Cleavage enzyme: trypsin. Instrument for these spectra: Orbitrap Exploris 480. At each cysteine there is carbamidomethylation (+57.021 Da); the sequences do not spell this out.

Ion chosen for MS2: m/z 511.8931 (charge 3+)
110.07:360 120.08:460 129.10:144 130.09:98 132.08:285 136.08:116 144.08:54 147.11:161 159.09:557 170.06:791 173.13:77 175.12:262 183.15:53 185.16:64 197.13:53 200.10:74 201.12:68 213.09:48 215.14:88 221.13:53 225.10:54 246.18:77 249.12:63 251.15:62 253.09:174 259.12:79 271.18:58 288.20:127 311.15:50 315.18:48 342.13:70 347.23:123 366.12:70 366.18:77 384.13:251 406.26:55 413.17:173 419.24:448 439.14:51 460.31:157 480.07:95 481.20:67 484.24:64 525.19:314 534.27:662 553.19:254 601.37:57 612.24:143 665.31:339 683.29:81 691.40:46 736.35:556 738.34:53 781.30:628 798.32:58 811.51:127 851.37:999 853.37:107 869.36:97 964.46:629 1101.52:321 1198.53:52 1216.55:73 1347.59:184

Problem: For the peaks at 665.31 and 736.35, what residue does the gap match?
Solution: The step is 71.04; alanine (A) has residue mass 71.04 and matches it.

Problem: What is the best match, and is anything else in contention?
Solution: WMDHLDAMDMLR (high)

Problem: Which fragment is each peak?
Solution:
- y7, 851.37
- y4, 534.27
- y8, 964.46
- imm. W, 159.09
- y6, 736.35
- y3, 419.24
- imm. H, 110.07
- y5, 665.31
- y9, 1101.52
- y1, 175.12
- internal MDH, 384.13
- y11, 1347.59
- internal DH, 253.09
- y2, 288.20
- b7, 869.36
- y4-NH3++, 259.12
- internal DHL, 366.18
- y10, 1216.55
- internal DHLD, 481.20
- internal HL, 251.15
- b6, 798.32
- y2-NH3, 271.18
- internal DH-CO, 225.10
- y10-H2O, 1198.53